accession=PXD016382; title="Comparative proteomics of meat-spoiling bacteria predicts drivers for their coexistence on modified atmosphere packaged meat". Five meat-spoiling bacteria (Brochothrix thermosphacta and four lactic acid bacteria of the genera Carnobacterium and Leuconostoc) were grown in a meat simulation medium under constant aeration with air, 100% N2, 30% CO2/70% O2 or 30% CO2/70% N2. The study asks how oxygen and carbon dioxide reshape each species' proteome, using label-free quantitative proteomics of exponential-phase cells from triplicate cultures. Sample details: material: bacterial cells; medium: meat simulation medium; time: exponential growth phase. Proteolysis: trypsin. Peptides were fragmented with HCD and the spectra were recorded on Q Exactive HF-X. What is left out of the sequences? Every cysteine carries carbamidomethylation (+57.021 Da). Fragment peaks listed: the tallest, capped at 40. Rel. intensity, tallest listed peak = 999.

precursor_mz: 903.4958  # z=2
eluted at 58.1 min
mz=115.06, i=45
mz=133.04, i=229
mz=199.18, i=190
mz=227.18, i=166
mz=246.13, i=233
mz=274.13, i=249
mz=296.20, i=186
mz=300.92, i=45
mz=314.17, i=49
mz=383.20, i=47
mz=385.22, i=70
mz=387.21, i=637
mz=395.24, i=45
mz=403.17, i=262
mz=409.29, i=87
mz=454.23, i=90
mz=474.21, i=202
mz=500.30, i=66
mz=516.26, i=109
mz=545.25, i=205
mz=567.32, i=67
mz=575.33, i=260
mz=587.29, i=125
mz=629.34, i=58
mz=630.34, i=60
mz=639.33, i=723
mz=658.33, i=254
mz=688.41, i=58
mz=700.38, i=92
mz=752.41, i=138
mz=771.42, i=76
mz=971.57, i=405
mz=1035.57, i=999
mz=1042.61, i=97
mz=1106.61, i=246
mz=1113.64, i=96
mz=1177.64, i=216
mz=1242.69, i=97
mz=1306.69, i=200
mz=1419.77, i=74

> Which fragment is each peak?
1035.57 = y9 | 639.33 = y5 | 387.21 = b3 | 971.57 = y9-CH4SO | 403.17 = int(CIE) | 575.33 = y5-CH4SO | 274.13 = int(IC) | 1106.61 = y10 | 246.13 = int(IC-CO) | 133.04 = imm C(cam) | 1177.64 = y11 | 474.21 = int(CIEA) | 1306.69 = y12 | 199.18 = a2 | 227.18 = b2 | 752.41 = y6 | 516.26 = int(ICIE) | 1042.61 = y10-CH4SO | 1242.69 = y12-CH4SO | 1113.64 = y11-CH4SO | 700.38 = b6 | 771.42 = b7 | 1419.77 = y13 | 385.22 = int(IEAA) | 500.30 = b4 | 688.41 = y6-CH4SO | 629.34 = b5 | 314.17 = int(IEA) | 395.24 = y3

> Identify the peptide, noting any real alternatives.
IICIEAAPSVLPM[+15.9949]FTK
Certainty: secure, 99%

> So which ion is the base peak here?
The peak at m/z 1035.57 belongs to y9, i.e. the last 9 residues (PSVLPMFTK), charge 1+.

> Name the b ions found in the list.
b2, b3, b4, b5, b6 and b7.